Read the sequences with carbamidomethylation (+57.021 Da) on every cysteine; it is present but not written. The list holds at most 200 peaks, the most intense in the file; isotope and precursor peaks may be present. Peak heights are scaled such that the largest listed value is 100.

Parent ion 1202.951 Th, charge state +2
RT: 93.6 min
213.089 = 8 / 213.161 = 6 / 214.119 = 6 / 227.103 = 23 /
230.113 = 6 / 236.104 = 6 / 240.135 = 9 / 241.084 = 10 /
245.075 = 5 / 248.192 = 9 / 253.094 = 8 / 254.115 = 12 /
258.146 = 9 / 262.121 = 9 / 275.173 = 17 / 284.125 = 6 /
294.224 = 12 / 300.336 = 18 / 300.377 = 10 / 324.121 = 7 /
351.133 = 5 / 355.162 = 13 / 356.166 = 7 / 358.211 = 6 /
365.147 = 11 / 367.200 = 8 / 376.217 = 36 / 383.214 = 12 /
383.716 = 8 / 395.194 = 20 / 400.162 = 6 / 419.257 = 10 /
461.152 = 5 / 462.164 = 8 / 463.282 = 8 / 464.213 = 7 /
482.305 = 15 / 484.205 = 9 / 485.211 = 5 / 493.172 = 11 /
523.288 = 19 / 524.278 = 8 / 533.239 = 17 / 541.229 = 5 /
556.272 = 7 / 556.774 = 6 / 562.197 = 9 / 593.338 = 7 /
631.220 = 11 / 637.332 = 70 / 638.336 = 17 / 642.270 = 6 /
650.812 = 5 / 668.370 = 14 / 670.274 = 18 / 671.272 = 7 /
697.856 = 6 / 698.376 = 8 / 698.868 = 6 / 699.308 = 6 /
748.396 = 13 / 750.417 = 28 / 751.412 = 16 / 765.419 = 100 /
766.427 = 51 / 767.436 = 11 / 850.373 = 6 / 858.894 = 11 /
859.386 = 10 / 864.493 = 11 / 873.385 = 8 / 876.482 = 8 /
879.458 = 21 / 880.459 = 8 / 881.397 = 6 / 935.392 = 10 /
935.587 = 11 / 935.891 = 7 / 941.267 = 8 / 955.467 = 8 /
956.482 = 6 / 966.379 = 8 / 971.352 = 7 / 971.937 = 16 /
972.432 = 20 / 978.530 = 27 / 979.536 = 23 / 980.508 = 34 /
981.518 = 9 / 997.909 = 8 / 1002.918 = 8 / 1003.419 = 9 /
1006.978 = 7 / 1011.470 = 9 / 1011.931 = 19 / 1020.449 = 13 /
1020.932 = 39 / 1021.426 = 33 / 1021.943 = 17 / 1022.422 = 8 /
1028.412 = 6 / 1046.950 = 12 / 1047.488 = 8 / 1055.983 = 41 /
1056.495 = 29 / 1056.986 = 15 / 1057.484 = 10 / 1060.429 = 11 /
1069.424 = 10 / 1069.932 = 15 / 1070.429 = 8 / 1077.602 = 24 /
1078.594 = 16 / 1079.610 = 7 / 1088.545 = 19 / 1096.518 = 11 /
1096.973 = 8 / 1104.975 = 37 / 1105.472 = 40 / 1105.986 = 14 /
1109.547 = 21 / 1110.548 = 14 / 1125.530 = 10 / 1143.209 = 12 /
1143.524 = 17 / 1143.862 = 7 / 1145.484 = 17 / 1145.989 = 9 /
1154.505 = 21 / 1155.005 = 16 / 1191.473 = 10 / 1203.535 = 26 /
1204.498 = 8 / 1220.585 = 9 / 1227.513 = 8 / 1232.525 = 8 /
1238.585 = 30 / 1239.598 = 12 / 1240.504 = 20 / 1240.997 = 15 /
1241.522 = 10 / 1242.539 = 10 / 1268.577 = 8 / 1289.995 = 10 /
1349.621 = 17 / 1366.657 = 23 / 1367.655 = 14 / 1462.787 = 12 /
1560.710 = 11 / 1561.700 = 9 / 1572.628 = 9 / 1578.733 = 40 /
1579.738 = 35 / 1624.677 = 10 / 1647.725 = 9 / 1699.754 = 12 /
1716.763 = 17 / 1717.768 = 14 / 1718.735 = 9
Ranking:
1) VS[Phospho]PES[Phospho]S[Phospho]PDQEETEINFTQK | 0.95
Formula: C91H144N23O47P3 | Monoisotopic mass: 2403.8798 Da | Explained intensity: 29% | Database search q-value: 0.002 | Protein: E3 ubiquitin-protein ligase RNF168 (RNF168, Q8IYW5) | Position in protein: 410-428 | Protein's organism: Homo sapiens | Observed mass: 2403.887 Da
Peak labels: y2 = 275.17 | y3 = 376.22 | y4 = 523.29 | y5 = 637.33 | y6 = 750.42 | y7 = 879.46 | y8 = 980.51 | y9 = 1109.55 | y10 = 1238.59 | y11 = 1366.66 | y13 = 1578.73 | y17^2 = 1069.93 | b4 = 493.17 | y2-NH3 = 258.15 | y3-H2O = 358.21 | y10-H2O = 1220.59 | y11-NH3 = 1349.62 | y13-H2O = 1560.71 | y17-H3PO4^2 = 1020.93 | b4-H3PO4 = 395.19 | b5-H3PO4 = 562.20 | b8-H3PO4 = 941.27 | y5 M+1 = 638.34 | y7 M+1 = 880.46 | y8 M+1 = 981.52 | y17-H3PO4^2 M+1 = 1021.43 | y17^2 M+1 = 1070.43 | y9 M+1 = 1110.55 | y10 M+1 = 1239.60 | y11 M+1 = 1367.66 | y13-H2O M+1 = 1561.70 | y13 M+1 = 1579.74

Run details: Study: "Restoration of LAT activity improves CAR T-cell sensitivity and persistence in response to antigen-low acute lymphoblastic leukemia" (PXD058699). Source species: Homo sapiens. Conditions of this sample: strain: Jurkat (CD22BBz CAR clone) co-incubated with NALM6; material: cells; time: 15 min co-incubation; extract: phosphopeptides (TiO2 and Fe-NTA enrichment); fraction: high pH fraction 6. Proteins were digested with trypsin. Setup: Q Exactive HF-X, HCD.